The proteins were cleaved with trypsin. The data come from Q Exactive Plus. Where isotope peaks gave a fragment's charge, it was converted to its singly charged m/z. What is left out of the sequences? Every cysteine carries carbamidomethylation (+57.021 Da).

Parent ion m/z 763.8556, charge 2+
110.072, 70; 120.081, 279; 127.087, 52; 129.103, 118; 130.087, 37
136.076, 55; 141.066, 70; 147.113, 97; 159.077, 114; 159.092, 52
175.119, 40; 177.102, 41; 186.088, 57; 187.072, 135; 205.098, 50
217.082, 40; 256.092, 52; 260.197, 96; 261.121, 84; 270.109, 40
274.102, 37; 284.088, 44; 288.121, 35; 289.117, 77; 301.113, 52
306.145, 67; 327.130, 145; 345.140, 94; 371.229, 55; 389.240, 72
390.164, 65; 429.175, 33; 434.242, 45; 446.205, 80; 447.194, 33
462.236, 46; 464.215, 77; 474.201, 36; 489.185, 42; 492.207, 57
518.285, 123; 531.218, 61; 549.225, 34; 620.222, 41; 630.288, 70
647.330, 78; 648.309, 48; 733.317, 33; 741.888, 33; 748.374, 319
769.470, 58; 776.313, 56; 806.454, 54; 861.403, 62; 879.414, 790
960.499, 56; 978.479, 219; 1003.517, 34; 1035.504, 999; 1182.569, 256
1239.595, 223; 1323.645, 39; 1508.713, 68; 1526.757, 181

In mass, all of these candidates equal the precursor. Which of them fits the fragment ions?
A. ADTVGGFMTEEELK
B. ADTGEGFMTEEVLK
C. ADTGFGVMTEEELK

C. Matched b and y ions stand at 11 for A, 7 for B and 17 for C.

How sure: 99%
Assigned peaks: 147.113: y1 +K; 260.197: y2 +L; 389.240: y3 +E; 518.285: y4 +E; 647.330: y5 +E; 748.374: y6 +T; 879.414: y7 +M; 978.479: y8 +V; 1035.504: y9 +G; 1182.569: y10 +F; 1239.595: y11 +G; 187.072: b2 +AD; 288.121: b3 +T; 345.140: b4 +G; 492.207: b5 +F; 549.225: b6 +G; 648.309: b7 +V; 129.103: y1-H2O; 130.087: y1-NH3; 371.229: y3-H2O; 861.403: y7-H2O; 270.109: b3-H2O; 327.130: b4-H2O; 474.201: b5-H2O; 531.218: b6-H2O; 630.288: b7-H2O; 159.077: a2; 464.215: a5; 177.102: internal GF-CO; 205.098: internal GF; 217.082: internal DT; 256.092: internal DTG-H2O; 274.102: internal DTG; 306.145: internal TGF; 489.185: internal TEEE; 120.081: Imm-F